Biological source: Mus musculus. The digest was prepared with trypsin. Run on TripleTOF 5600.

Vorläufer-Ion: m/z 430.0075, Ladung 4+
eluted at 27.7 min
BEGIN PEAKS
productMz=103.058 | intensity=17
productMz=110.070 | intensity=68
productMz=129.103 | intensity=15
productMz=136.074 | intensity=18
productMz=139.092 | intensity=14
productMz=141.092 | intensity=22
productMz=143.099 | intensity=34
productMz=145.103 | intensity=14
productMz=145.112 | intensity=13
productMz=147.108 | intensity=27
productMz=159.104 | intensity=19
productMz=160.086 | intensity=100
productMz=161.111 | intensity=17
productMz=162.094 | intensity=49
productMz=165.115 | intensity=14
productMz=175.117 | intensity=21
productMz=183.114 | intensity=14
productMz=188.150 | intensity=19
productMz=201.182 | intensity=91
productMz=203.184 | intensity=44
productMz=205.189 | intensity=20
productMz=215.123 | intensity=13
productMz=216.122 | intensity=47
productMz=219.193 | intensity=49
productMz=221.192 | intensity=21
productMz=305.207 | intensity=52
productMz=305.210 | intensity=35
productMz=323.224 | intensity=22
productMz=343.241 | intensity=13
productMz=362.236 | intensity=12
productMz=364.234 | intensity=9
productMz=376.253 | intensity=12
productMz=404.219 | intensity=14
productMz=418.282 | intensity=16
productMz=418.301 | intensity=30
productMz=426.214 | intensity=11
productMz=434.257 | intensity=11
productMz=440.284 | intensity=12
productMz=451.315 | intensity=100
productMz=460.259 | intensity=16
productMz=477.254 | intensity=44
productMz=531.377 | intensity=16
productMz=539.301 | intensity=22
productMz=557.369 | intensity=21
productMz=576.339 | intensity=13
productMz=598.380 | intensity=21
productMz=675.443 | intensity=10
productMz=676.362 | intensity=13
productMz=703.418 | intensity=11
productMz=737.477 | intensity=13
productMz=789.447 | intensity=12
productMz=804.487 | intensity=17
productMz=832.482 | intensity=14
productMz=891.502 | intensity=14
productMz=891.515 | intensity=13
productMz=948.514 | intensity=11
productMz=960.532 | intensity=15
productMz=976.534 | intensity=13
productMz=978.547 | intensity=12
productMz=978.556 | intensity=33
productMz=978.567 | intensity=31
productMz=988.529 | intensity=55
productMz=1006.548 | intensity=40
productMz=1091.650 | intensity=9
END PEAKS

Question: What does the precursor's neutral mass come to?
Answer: Computed: 1716.001 Da. Method: (m/z − 1.00728) × 4.

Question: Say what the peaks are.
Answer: tag ion = 305.210 | b1+ = 418.301 | y1+ = 451.315 | b5++ = 460.259 | b2-NH3+ = 557.369 | y2+ = 598.380 | a3+ = 675.443 | a4+ = 804.487 | b4+ = 832.482 | a6+ = 978.547 | b6-H2O+ = 988.529 | b6+ = 1006.548

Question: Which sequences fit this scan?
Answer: (+304.21)-LREESSIFK(+304.21) 99%

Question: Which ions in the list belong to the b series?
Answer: b1, b4, b5 and b6.